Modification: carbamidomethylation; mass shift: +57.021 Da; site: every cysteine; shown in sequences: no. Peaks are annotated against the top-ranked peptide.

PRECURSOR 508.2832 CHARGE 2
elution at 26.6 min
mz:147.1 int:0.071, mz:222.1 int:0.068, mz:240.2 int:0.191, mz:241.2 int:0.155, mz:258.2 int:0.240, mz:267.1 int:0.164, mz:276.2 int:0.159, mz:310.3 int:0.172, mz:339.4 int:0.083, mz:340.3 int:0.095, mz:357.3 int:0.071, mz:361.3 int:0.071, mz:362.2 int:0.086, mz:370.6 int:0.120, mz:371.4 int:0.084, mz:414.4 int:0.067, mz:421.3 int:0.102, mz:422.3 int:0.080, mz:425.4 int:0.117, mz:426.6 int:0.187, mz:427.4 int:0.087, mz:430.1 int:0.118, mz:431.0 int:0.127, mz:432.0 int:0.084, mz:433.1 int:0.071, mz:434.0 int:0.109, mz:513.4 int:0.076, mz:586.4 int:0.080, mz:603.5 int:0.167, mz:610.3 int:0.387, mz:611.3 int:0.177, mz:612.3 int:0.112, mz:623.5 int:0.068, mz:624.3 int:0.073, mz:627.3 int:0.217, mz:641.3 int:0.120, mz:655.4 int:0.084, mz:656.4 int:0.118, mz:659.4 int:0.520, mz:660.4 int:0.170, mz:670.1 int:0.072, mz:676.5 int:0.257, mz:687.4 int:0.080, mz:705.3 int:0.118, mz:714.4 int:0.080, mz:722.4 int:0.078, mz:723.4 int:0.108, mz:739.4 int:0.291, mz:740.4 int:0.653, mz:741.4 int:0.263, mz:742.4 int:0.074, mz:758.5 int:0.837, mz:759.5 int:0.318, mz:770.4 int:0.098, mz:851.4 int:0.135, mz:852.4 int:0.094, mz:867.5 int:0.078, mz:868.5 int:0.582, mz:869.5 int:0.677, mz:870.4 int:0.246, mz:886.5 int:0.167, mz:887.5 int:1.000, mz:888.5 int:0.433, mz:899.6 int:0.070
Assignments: 147.1 -> y1; 240.2 -> b2-H2O; 258.2 -> b2; 276.2 -> y2; 340.3 -> b3-NH3; 357.3 -> b3; 586.4 -> b5-NH3; 603.5 -> b5; 659.4 -> y5; 660.4 -> y5+i; 722.4 -> b6-H2O; 723.4 -> b6-NH3; 740.4 -> b6; 758.5 -> y6; 759.5 -> y6+i; 851.4 -> b7-H2O; 869.5 -> b7; 870.4 -> b7+i; 887.5 -> y7; 888.5 -> y7+i
Leading candidate: KEVFVHEK [99%]
Error: +2.0 ppm
Explained intensity: 51%
Bond coverage: 6 of 7
Source protein: diguanylate cyclase (B9G79_11600, A0A1Z3N9L6)
Protein positions: 308-315
Residues whose order the peaks leave open: F4-V5

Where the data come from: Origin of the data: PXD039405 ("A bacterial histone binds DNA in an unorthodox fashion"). Sample conditions: organism: Bdellovibrio bacteriovorus; material: cells; extract: sucrose gradient top fraction (soluble cytosolic proteins); method: LTQ Orbitrap Velos, CID, 120 min stepped gradient. The proteins were cleaved with trypsin. The fragments were produced by CID. Fragment masses are of low resolution, good to about 0.5 m/z.